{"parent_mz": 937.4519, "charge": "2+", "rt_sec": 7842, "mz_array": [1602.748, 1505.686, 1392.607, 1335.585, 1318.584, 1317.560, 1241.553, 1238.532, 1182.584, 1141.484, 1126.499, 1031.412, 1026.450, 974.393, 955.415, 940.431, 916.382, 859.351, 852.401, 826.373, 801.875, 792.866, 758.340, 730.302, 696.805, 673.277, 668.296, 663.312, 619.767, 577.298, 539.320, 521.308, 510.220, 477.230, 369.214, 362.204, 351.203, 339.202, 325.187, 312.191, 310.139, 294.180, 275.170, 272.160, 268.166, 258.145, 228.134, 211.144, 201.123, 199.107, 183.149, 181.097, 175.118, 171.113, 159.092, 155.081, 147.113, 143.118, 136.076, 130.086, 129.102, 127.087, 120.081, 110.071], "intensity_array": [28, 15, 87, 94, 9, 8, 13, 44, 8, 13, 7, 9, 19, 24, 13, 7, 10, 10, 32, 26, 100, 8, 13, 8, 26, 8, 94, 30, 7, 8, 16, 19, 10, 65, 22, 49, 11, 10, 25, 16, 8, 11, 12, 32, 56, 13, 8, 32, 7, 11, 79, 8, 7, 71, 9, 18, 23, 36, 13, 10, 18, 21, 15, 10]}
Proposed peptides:
- AVTPLGPPDAEYWN[+0.9840]SQK [very high, 99%]
PTMs: deamidation on N14
Calculated mass: 1872.8894 Da
Precursor error: -0.1 ppm
Cleavages seen: 15 of 16
Taxon: Homo sapiens
Neutral mass: 1872.889 Da
Residues the ladder does not order: A1-V2
Explained peaks: internal GP-CO = 127.09 | y1-H2O = 129.10 | y1-NH3 = 130.09 | imm. Y = 136.08 | a2 = 143.12 | y1 = 147.11 | internal GP = 155.08 | imm. W = 159.09 | b2 = 171.11 | internal TP-H2O = 181.10 | internal PL-CO = 183.15 | internal TP = 199.11 | internal VT = 201.12 | internal PL = 211.14 | y2-NH3 = 258.15 | internal PLG = 268.17 | b3 = 272.16 | y2 = 275.17 | internal TPL-H2O = 294.18 | internal PPD = 310.14 | internal TPL = 312.19 | b4-H2O = 351.20 | y3 = 362.20 | b4 = 369.21 | y4 = 477.23 | internal PPDAE = 510.22 | b6-H2O = 521.31 | b6 = 539.32 | internal PLGPPD = 577.30 | y10²⁺ = 619.77 | y5 = 663.31 | y11²⁺ = 668.30 | y12²⁺ = 696.81 | y14-H2O²⁺ = 792.87 | y14²⁺ = 801.88 | y6 = 826.37 | y15²⁺ = 852.40 | y7 = 955.42 | y8 = 1026.45 | y9 = 1141.48 | y10 = 1238.53 | y11 = 1335.59 | y12 = 1392.61 | y13 = 1505.69 | y14 = 1602.75

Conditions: Taxonomy: Homo sapiens. Sample conditions: material: formalin-fixed paraffin-embedded tumor tissue; clinical group: diffuse large B-cell lymphoma; mixed: patient tumor and super-SILAC cell line standard; extract: tryptic peptides, strong anion exchange fractionation. The proteins underwent trypsin digestion. These are HCD spectra.